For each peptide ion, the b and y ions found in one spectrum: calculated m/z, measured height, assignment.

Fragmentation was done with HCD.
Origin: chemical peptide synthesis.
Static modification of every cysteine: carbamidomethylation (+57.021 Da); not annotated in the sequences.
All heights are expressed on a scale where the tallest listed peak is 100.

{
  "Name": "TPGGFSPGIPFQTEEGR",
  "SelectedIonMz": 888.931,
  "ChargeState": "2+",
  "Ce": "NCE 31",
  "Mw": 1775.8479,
  "mz": [1578.755, 1521.733, 1464.712, 1317.643, 1230.611, 1133.559, 1076.537, 963.453, 866.400, 838.407, 814.409, 719.332, 701.325, 659.325, 615.809, 591.273, 547.251, 490.226, 482.230, 460.219, 361.183, 313.151, 256.129, 232.140, 199.108, 175.119],
  "I": [6.0, 3.0, 4.0, 22.0, 63.0, 8.0, 4.0, 100.0, 3.0, 10.0, 13.0, 4.0, 5.0, 2.0, 6.0, 7.0, 16.0, 4.0, 4.0, 11.0, 6.0, 12.0, 5.0, 7.0, 8.0, 3.0],
  "ion": ["y15", "y14", "y13", "y12", "y11", "y10", "y9", "y8", "y7", "y16^2", "b9", "y6", "b8", "y12^2", "y11^2", "y5", "b6", "y4", "y8^2", "b5", "y3", "b4", "b3", "y2", "b2", "y1"]
}

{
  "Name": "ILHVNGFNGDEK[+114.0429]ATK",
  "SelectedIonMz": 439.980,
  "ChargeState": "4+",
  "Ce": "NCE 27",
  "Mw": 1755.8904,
  "mz": [976.469, 862.427, 805.405, 781.436, 697.339, 690.378, 634.367, 590.783, 577.346, 561.336, 548.609, 537.602, 534.267, 510.915, 488.738, 476.754, 463.303, 448.243, 431.717, 403.206, 364.234, 345.693, 319.198, 289.176, 281.171, 248.160, 227.175, 147.113],
  "I": [21.0, 54.0, 43.0, 51.0, 18.0, 65.0, 100.0, 19.0, 17.0, 94.0, 60.0, 11.0, 9.0, 29.0, 43.0, 16.0, 17.0, 25.0, 70.0, 40.0, 70.0, 7.0, 100.0, 10.0, 9.0, 83.0, 25.0, 97.0],
  "ion": ["y8", "y7", "y6", "b7", "y12^2", "y5", "b6", "y10^2", "b5", "y4", "y14^3", "b14^3", "b10^2", "y13^3", "y8^2", "b9^2", "b4", "b8^2", "y7^2", "y6^2", "b3", "y5^2", "y3", "b5^2", "y4^2", "y2", "b2", "y1"]
}

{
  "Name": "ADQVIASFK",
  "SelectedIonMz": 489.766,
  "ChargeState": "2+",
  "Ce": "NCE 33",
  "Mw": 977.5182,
  "mz": [907.488, 792.461, 664.403, 565.334, 527.282, 452.250, 414.198, 381.213, 315.130, 294.181, 283.171, 187.071, 147.113],
  "I": [8.0, 19.0, 60.0, 100.0, 2.0, 80.0, 9.0, 55.0, 43.0, 37.0, 4.0, 36.0, 36.0],
  "ion": ["y8", "y7", "y6", "y5", "b5", "y4", "b4", "y3", "b3", "y2", "y5^2", "b2", "y1"]
}

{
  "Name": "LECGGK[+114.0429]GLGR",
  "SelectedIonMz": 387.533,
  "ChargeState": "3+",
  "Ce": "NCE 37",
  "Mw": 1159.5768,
  "mz": [918.457, 758.427, 701.405, 644.384, 402.246, 351.206, 345.224, 322.696, 243.134, 232.140, 175.119],
  "I": [2.0, 23.0, 28.0, 24.0, 100.0, 4.0, 14.0, 7.0, 9.0, 33.0, 23.0],
  "ion": ["y8", "y7", "y6", "y5", "y4", "y6^2", "y3", "y5^2", "b2", "y2", "y1"]
}

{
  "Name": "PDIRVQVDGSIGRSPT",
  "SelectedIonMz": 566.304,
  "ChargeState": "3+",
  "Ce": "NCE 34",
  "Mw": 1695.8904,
  "mz": [1067.548, 988.506, 980.516, 923.495, 889.437, 808.468, 800.426, 774.410, 742.913, 717.389, 709.399, 697.381, 686.371, 630.357, 581.341, 534.278, 517.273, 490.762, 482.272, 462.251, 460.251, 404.737, 355.203, 326.171, 315.682, 304.150, 291.174, 241.640, 217.118, 213.087, 120.066],
  "I": [10.0, 10.0, 7.0, 10.0, 40.0, 6.0, 62.0, 64.0, 49.0, 20.0, 36.0, 2.0, 8.0, 34.0, 9.0, 3.0, 100.0, 6.0, 8.0, 22.0, 5.0, 7.0, 60.0, 2.0, 9.0, 5.0, 2.0, 6.0, 33.0, 22.0, 11.0],
  "ion": ["b10", "y10", "b9", "b8", "y9", "b7", "y15^2", "y8", "y14^2", "y7", "b6", "b13^2", "y13^2", "y6", "b5", "b10^2", "y5", "b9^2", "b4", "b8^2", "y4", "b7^2", "b6^2", "b3", "y6^2", "y3", "b5^2", "b4^2", "y2", "b2", "y1"]
}